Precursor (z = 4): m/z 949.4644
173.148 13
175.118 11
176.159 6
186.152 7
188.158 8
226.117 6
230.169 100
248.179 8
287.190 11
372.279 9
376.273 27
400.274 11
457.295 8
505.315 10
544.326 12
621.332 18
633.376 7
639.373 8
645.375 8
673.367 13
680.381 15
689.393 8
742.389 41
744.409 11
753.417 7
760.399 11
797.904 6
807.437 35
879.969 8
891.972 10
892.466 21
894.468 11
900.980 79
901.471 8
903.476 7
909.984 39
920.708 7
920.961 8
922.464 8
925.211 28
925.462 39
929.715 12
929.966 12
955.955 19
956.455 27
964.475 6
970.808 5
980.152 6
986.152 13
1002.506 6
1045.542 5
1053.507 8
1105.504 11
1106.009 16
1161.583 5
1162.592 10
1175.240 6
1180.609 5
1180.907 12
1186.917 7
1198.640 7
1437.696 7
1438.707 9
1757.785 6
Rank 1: [TMT6plex]-GLGSES[Phospho]PYK[TMT6plex]QPSDGMERPSSLMDSSQEK[TMT6plex] (confidence 90%); alternatively [TMT6plex]-GLGSESPYK[TMT6plex]QPS[Phospho]DGMERPSSLMDSSQEK[TMT6plex] (confidence 10%)
Mods: a TMT 6/10/11-plex tag on the N-terminus, phosphorylation on S6, a TMT 6/10/11-plex tag on K9 and a TMT 6/10/11-plex tag on K28; Explained intensity: 46%; Backbone bonds with an ion: 14 of 27; Precursor neutral mass: 3793.828 Da; Order not shown by the fragments: S6-Q10, P11-D13, G14-R17, P18-L21
Identified fragments (best match):
| m/z | ion |
|---|---|
| 230.169 | intact tag |
| 287.190 | b1 |
| 372.279 | a2 |
| 376.273 | y1 |
| 400.274 | b2 |
| 457.295 | b3 |
| 505.315 | y2 |
| 544.326 | b4 |
| 633.376 | y3 |
| 645.375 | a5 |
| 673.367 | b5 |
| 680.381 | b9-98^2 |
| 742.389 | b6-98 |
| 744.409 | b10-98^2 |
| 807.437 | y5 |
| 922.464 | y6 |
| 955.955 | y15^2 |
| 956.455 | y15^2 isotope |
| 1002.506 | b8-98 |
| 1053.507 | y7 |
| 1105.504 | y18^2 |
| 1106.009 | y18^2 isotope |
| 1437.696 | y11 |
| 1438.707 | y11 isotope |

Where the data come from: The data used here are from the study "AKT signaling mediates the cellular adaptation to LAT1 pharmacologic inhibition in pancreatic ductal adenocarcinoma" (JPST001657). Sample source (organism): Homo sapiens. Proteins were digested with trypsin. Instrument of acquisition: Q Exactive.